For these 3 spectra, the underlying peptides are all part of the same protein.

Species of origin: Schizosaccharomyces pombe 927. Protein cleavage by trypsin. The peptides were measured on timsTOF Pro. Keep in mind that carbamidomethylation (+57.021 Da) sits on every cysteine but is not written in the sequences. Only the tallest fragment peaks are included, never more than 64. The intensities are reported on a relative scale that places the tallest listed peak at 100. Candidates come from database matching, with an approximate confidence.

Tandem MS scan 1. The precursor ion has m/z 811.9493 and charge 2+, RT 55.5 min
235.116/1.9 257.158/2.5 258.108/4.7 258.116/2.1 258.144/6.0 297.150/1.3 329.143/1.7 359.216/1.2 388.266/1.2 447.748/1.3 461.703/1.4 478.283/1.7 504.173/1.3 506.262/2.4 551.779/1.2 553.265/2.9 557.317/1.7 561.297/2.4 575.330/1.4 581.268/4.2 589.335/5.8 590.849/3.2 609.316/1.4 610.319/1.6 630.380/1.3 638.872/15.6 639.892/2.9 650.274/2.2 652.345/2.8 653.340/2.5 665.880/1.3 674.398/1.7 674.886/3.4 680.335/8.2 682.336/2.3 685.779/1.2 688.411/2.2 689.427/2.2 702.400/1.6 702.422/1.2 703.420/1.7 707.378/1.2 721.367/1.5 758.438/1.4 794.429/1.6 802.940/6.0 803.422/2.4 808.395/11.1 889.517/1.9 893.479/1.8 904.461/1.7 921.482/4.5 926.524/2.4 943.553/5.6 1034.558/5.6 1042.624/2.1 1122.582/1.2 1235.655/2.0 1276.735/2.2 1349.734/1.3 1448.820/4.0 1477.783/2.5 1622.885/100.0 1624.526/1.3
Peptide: SSTAPHVQIISNLQK [99%]
Peak labels: y5 (589.335); y6 (702.422); y8 (943.553); y9 (1042.624); y11 (1276.735); y11^2 (638.872); y12^2 (674.398); y13 (1448.820); b6 (581.268); b7 (680.335); b8 (808.395); b9 (921.482); b10 (1034.558); b11^2 (561.297); b12 (1235.655); y2-NH3 (258.144); y8-NH3 (926.524); y12-NH3^2 (665.880); b3-H2O (258.108); b4-H2O (329.143); b9-NH3 (904.461); b12-H2O^2 (609.316); a7 (652.345); a9 (893.479); p-H2O^2 (802.940); p-NH3^2 (803.422); p (1622.885); internal PHVQI (575.330); internal PHVQII (688.411)

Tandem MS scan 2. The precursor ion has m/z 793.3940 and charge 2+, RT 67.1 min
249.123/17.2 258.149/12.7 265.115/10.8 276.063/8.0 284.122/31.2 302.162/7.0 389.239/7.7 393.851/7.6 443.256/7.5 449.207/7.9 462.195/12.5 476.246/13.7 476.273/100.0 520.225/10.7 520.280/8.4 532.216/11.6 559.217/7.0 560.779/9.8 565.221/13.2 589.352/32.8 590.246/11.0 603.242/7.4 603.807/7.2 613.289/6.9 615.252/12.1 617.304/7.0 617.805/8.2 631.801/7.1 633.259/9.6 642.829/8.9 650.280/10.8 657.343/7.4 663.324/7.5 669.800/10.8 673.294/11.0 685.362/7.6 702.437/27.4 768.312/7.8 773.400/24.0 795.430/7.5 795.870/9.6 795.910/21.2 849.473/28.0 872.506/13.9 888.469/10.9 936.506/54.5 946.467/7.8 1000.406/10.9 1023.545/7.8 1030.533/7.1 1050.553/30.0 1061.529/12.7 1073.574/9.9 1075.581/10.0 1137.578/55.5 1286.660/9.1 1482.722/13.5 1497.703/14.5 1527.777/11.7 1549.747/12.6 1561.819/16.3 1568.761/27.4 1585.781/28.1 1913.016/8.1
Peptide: ATEFSNSM[Oxidation]LISIEK [99%]
Peak labels: y3 (389.239); y4 (476.273); y5 (589.352); y6 (702.437); y7 (849.473); y8 (936.506); y9 (1050.553); y10 (1137.578); y11^2 (642.829); b4 (449.207); b6 (650.280); y2-H2O (258.149); y8-CH4SO (872.506); y10-NH3^2 (560.779); y13-NH3 (1497.703); b3-H2O (284.122); b6-NH3 (633.259); p (1585.781)

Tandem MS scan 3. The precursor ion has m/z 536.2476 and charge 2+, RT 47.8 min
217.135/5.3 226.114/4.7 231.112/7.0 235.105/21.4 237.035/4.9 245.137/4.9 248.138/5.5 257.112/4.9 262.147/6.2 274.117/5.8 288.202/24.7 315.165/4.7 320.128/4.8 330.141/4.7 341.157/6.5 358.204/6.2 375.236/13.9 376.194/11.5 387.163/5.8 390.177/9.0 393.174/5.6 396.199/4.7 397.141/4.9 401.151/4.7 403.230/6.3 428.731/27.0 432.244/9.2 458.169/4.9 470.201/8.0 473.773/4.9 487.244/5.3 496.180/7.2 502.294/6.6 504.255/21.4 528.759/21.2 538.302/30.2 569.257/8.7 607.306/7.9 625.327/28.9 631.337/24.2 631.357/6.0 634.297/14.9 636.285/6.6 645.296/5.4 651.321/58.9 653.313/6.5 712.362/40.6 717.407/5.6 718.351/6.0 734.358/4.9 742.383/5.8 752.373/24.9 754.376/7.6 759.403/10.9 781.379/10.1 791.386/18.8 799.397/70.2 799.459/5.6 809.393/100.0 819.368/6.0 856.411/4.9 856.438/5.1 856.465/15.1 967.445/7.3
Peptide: DFGTFQNSR [99%]
Peak labels: y2 (262.147); y3 (376.194); y4 (504.255); y5 (651.321); y6 (752.373); y7 (809.393); b3 (320.128); y5-NH3 (634.297); y6-H2O (734.358); y7-H2O (791.386); y7-H2O^2 (396.199); a2 (235.105); internal QNS (330.141); internal FQN (390.177)

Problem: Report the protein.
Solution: Meiotically up-regulated gene 99 protein, mitochondrial (mug99, Q9P6M7).

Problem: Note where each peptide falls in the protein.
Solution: SSTAPHVQIISNLQK (19-33), ATEFSNSMLISIEK (284-297), DFGTFQNSR (375-383).

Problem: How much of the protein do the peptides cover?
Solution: 38 of 526 residues (7%).